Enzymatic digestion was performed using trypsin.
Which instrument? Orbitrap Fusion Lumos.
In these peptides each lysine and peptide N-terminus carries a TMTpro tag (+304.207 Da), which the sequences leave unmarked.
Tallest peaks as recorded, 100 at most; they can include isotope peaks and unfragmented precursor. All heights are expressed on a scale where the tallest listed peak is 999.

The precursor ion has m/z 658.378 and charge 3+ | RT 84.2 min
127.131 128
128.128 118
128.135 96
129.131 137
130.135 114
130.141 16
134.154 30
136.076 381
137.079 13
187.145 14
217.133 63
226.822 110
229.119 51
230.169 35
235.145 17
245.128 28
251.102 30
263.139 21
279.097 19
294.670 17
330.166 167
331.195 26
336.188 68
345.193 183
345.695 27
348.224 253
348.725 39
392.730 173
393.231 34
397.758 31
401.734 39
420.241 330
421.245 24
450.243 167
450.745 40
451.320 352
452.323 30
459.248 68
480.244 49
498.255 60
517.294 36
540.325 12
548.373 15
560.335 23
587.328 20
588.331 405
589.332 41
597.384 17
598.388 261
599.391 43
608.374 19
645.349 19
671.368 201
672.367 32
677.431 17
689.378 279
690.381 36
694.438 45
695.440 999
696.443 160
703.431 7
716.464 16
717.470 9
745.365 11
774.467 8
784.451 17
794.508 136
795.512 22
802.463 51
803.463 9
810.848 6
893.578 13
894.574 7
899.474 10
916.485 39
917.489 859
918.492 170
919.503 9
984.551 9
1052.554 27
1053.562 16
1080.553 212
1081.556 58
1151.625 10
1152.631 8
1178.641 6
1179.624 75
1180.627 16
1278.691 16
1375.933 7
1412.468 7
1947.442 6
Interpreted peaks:
mz,ion
127.13,reporter
128.13,reporter
128.14,reporter
129.13,reporter
130.14,reporter
130.14,reporter
134.15,reporter
136.08,imm(Y)
137.08,imm(Y) isotope
217.13,internal PF-CO
229.12,internal LD
235.15,internal YV-CO
245.13,internal PF
251.10,internal DY-CO
263.14,internal YV
279.10,internal DY
330.17,internal TLD
348.22,y3++
348.73,y3++ isotope
397.76,y4++
420.24,b1
421.25,b1 isotope
451.32,y1
452.32,y1 isotope
498.26,internal PATLD
517.29,b2
560.34,a3
588.33,b3
589.33,b3 isotope
598.39,y2
599.39,y2 isotope
671.37,b4-H2O
672.37,b4-H2O isotope
677.43,y3-H2O
689.38,b4
690.38,b4 isotope
695.44,y3
696.44,y3 isotope
774.47,a5
784.45,b5-H2O
794.51,y4
795.51,y4 isotope
802.46,b5
803.46,b5 isotope
893.58,y5
894.57,y5 isotope
899.47,b6-H2O
917.49,b6
918.49,b6 isotope
919.50,b6 2nd isotope
1052.55,a7
1053.56,a7 isotope
1080.55,b7
1081.56,b7 isotope
1151.63,a8
1152.63,a8 isotope
1179.62,b8
1180.63,b8 isotope
1278.69,b9
Putative IDs:
1) DPATLDYVVPFK (confidence 0.99)
Molecular formula: C81[13C]14H147N15[15N]4O25
Monoisotopic mass: 1972.1167 Da
Intensity explained: 84%
Backbone bonds with an ion: 11 of 11